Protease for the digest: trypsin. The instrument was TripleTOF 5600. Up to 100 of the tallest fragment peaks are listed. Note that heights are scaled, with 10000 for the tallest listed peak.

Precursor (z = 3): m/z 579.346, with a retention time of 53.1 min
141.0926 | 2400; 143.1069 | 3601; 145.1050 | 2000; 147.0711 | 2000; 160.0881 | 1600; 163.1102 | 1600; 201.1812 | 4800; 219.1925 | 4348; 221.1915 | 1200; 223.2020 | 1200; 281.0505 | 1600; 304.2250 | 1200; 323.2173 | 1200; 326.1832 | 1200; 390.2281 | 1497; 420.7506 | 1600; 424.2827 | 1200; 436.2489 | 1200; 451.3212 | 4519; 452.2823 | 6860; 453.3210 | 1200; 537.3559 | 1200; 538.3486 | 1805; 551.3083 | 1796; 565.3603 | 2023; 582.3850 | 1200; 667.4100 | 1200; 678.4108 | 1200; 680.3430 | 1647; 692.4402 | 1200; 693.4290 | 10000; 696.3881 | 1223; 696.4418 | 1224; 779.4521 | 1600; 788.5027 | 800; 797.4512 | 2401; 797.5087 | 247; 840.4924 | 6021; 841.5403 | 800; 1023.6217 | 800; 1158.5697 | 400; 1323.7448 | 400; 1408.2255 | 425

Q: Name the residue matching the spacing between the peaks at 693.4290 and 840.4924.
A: A difference of 147.0634 is observed; it matches phenylalanine (F), residue mass 147.0684.

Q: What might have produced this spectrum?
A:
* [+304.2054]-FLQFVTGTSK[+304.2054] 99%

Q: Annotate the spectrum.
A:
693.43,b3
452.28,b1
840.49,b4
451.32,y1
797.45,y5
565.36,b2
538.35,y2
779.45,y5-H2O
390.23,y5-H2O^2
424.28,a1
678.41,y4-H2O

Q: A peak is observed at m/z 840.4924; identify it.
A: m/z 840.4924 corresponds to b4, i.e. the first 4 residues (FLQF), charge 1+.

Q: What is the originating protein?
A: E3 ubiquitin-protein ligase HUWE1 (HUWE1, Q7Z6Z7), residues 4296 to 4305.

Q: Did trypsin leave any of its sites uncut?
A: Missed sites: 0.

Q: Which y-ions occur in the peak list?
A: y1, y2 and y5.